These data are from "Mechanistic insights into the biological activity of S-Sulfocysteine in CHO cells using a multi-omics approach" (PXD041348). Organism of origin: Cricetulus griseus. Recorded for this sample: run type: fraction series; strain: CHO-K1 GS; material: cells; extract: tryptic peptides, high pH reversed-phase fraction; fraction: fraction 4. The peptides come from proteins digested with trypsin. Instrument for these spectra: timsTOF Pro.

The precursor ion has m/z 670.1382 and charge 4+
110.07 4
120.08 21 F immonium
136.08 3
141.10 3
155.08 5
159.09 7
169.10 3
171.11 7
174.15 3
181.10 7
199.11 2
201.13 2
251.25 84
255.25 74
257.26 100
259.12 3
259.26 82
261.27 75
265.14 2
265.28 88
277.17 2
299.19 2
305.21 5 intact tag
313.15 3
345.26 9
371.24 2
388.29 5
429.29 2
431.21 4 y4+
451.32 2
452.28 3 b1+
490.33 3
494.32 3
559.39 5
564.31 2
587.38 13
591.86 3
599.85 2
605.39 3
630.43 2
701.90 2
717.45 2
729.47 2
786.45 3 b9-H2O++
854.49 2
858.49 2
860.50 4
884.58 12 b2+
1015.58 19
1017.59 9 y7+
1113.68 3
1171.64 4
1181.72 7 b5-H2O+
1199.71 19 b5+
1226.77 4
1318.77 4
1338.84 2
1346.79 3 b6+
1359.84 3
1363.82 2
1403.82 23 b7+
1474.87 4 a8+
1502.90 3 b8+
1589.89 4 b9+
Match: (tmtpro)-FK(tmtpro)MPSFGVSAPGK(tmtpro)PTVD
How sure: 80%
Precursor neutral mass: 2676.524 Da